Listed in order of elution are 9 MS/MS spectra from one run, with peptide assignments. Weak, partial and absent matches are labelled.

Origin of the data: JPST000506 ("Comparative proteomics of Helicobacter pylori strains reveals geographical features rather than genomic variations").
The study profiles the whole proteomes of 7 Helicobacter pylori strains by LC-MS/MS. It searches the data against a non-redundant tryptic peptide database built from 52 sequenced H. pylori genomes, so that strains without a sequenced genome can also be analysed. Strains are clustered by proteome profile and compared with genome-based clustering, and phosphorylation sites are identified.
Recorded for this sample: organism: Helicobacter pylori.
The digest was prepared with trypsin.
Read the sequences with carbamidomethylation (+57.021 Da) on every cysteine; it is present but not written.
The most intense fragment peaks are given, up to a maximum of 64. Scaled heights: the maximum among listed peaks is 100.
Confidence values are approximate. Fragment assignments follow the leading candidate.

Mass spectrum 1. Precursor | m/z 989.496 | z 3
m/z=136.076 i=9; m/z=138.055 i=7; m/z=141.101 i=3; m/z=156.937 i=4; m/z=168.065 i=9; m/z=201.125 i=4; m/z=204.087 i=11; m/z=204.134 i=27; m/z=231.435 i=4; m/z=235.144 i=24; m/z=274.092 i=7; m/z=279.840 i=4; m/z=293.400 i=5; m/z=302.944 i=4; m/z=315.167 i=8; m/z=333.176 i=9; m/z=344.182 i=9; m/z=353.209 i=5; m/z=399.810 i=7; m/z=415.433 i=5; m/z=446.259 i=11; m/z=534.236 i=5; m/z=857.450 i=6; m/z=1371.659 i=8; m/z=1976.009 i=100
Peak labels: no ion series assigned
Putative IDs: unidentified

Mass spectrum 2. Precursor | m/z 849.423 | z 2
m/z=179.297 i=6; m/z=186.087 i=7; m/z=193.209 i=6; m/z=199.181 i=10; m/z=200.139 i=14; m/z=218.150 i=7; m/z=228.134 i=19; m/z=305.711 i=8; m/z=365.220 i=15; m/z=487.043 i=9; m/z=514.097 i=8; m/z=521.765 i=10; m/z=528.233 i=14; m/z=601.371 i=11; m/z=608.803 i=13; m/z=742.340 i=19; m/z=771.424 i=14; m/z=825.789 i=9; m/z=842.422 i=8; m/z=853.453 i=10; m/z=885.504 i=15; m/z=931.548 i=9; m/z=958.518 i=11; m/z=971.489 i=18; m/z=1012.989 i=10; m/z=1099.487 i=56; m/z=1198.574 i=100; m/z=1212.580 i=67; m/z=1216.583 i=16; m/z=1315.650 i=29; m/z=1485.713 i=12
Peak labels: no ion series assigned
Putative IDs: not identified

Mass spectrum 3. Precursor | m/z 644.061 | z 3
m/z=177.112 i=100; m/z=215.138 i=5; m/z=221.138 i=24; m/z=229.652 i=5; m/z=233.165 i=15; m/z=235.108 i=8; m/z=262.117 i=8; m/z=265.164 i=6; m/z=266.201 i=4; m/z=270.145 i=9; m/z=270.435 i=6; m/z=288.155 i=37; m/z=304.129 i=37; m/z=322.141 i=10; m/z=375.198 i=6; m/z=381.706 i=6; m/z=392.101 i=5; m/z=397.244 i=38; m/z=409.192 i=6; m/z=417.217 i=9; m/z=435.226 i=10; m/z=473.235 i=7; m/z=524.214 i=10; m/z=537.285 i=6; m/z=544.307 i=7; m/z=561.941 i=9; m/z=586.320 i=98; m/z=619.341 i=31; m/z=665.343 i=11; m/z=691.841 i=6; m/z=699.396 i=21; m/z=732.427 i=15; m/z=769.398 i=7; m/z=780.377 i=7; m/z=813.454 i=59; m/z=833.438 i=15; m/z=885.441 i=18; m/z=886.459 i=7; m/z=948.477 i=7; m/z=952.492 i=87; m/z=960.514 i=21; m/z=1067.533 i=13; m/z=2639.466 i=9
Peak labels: no ion series assigned
Putative IDs: unidentified

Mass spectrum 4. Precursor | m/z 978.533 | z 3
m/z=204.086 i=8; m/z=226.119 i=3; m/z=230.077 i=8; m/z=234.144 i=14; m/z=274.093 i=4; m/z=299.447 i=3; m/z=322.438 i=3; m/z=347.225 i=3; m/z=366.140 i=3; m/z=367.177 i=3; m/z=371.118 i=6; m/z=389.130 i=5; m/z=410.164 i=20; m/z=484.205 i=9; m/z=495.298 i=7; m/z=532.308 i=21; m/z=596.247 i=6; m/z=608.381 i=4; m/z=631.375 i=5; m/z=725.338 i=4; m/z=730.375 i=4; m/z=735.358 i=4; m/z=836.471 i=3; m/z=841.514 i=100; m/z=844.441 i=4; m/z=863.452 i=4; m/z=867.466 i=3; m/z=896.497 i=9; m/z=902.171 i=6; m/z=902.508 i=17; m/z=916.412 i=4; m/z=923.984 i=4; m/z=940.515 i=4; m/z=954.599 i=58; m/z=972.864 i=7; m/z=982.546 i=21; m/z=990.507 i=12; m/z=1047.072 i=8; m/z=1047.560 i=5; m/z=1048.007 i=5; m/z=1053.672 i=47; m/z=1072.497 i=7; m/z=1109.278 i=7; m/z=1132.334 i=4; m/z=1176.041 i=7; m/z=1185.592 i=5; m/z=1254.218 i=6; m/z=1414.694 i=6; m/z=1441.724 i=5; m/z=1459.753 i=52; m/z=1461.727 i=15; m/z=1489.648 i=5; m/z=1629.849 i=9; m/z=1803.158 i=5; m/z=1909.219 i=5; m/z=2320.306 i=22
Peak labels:
* 234.144 = y2
* 347.225 = y3
* 532.308 = y6
* 631.375 = y7
* 841.514 = y9
* 954.599 = y10
* 1053.672 = y11
* 2320.306 = y22
* 902.171 = y25^3
* 230.077 = b2
* 990.507 = b17^2
* 410.164 = b4-H2O
* 596.247 = b5-H2O
* 972.864 = parent-NH3^3
* 902.508 = y25^3+i
Putative IDs: {"DNPTWLDKISGFYTNKVLPLVGGAISK": "90%"}
Modified residues: none
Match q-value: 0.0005
Residues the ladder does not order: D1-N2, P3-W5, L6-K16, P19-L20, G22-A24, S26-K27

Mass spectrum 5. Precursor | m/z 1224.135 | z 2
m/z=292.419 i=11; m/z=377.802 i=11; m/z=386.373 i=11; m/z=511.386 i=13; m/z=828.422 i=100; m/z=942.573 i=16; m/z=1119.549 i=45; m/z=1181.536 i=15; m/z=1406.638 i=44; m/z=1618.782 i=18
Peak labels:
* 828.422 = y8
* 1119.549 = y11
* 1406.638 = y14
* 1618.782 = y16
Putative IDs: {"FNLPILMLVDTAGAYPGIGAEER": "60%"}

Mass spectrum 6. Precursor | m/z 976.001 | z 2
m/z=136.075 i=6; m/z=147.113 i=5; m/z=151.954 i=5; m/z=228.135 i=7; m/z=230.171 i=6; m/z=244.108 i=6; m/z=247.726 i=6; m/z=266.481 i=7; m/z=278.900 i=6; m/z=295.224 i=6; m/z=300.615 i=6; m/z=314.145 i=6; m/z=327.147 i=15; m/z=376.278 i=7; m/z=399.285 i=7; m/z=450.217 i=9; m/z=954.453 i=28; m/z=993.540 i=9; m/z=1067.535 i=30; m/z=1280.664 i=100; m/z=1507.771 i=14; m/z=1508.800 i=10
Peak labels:
* 147.113 = y1
* 450.217 = y4
* 954.453 = y9
* 1067.535 = y10
* 1507.771 = y15
* 244.108 = b2
* 327.147 = b3-H2O
* 228.135 = int. NL
* 136.075 = imm. Y
Putative IDs: {"GWTVNLGGVLGGQVYDSTK": "90%"}
Modified residues: none
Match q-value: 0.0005
Residues the ladder does not order: G1-W2, T3-V4, N5-V9, G11-Y15, D16-T18

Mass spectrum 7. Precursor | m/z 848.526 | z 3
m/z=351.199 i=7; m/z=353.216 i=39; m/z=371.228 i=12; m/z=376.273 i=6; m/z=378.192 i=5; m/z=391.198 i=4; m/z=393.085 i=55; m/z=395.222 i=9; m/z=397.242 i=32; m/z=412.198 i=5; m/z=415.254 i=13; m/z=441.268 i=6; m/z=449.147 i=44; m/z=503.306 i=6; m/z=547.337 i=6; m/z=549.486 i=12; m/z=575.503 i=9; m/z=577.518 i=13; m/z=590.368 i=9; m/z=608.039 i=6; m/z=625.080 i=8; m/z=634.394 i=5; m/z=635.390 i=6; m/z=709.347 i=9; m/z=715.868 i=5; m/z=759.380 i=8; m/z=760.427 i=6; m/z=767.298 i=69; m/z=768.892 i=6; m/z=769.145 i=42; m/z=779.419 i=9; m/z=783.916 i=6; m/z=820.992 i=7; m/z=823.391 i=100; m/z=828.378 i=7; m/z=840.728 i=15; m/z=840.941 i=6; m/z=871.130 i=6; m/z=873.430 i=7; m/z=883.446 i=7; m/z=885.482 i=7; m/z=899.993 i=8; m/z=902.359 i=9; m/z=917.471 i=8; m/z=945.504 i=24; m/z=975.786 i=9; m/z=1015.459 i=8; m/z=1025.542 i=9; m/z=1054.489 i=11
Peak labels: no ion series assigned
Putative IDs: none found

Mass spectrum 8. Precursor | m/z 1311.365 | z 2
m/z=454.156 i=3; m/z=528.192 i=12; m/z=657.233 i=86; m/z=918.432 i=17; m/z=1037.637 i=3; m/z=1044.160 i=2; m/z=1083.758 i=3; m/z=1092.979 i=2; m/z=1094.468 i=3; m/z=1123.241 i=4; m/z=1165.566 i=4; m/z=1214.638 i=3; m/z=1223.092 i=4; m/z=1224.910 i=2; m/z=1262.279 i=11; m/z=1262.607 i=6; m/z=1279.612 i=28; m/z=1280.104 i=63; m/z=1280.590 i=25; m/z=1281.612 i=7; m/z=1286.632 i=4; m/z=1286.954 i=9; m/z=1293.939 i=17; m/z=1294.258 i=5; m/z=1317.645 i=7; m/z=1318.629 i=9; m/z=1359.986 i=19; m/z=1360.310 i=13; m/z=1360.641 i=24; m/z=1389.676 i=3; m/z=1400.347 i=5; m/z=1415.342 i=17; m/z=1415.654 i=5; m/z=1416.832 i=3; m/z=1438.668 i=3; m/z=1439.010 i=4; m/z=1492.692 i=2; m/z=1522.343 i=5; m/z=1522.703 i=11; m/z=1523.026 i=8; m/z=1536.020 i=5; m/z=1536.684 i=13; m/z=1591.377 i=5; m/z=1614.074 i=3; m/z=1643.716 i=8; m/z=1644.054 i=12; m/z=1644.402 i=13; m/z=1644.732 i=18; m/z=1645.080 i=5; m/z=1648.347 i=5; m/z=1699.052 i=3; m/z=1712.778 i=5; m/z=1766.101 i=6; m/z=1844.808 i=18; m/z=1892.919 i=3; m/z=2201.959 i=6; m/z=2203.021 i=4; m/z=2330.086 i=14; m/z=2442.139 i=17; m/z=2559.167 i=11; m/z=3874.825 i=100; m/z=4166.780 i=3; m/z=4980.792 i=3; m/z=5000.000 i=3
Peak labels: no ion series assigned
Putative IDs: none found

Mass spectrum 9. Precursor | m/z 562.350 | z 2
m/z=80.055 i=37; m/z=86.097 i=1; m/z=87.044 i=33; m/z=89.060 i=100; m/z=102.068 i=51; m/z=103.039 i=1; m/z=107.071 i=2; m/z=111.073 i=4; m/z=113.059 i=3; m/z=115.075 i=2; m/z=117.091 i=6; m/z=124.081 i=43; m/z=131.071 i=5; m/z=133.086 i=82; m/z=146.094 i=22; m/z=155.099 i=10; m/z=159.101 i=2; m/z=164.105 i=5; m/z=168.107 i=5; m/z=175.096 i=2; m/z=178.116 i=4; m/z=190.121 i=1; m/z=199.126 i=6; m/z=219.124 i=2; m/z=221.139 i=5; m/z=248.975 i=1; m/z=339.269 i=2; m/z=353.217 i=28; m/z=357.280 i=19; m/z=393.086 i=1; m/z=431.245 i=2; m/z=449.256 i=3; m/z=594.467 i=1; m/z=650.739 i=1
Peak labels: no ion series assigned
Putative IDs: no confident match